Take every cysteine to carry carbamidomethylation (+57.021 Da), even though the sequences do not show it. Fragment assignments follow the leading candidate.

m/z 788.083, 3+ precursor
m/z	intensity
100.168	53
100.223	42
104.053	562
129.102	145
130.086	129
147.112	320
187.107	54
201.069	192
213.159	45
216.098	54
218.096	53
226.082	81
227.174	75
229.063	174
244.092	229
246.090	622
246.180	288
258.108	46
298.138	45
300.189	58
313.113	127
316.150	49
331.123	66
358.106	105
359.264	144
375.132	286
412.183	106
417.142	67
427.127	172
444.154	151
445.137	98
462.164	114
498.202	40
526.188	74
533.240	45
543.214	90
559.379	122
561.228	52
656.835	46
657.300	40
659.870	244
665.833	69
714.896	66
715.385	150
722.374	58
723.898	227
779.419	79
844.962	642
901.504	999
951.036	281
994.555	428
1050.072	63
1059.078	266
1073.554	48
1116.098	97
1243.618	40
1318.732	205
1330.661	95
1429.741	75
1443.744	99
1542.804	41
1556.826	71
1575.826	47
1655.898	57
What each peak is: 147.112 y1 +K, 246.180 y2 +V, 359.264 y3 +L, 559.379 y5 +SI, 1318.732 y11, 659.870 y11²⁺, 723.898 y12²⁺ +Q, 1575.826 y13 +E, 844.962 y14²⁺ +L, 901.504 y15²⁺ +L, 951.036 y16²⁺ +V, 994.555 y17²⁺ +S, 1059.078 y18²⁺ +E, 1116.098 y19²⁺ +N, 246.090 b2 +MN, 375.132 b3 +E, 462.164 b4 +S, 561.228 b5 +V, 129.102 y1-H2O, 130.086 y1-NH3, 714.896 y12-H2O²⁺, 715.385 y12-NH3²⁺, 779.419 y13-H2O²⁺, 1050.072 y18-H2O²⁺, 229.063 b2-NH3, 358.106 b3-NH3, 444.154 b4-H2O, 445.137 b4-NH3, 218.096 a2, 533.240 a5, 187.107 SV internal, 213.159 VL internal, 216.098 NE-CO internal, 226.082 NE-H2O internal, 227.174 LL internal, 244.092 NE internal, 258.108 EQ internal, 298.138 ESV-H2O internal, 300.189 SVL internal, 313.113 NES-H2O internal, 316.150 ESV internal, 331.123 NES internal, 104.053 imm M
ID: MNESVLLEQPYIRDDSILVK, very strong, 99%
Mods: none; Elemental formula: C104H172N26O34S; Calculated monoisotopic mass: 2361.2250 Da; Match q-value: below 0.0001; From protein: Elongation factor Ts, mitochondrial (EFTS, A0A176WAV9); Protein positions: 1137-1156; Protein's organism: Marchantia polymorpha; Precursor neutral mass: 2361.227 Da; Order not shown by the fragments: P10-D15, S16-I17

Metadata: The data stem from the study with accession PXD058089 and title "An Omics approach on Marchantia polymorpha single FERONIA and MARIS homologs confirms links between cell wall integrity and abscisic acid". Biological source: Marchantia polymorpha. The sample: run type: fraction series; material: thallus with rhizoids; pooled conditions: Tak-1, Tak-2, Mpfer-1, Mpmri-1; extract: strong cation exchange fractionation; fraction: SCX fraction 8. Digestion of the proteins employed trypsin. The measurements used Q Exactive Plus as the mass spectrometer and HCD for fragmentation.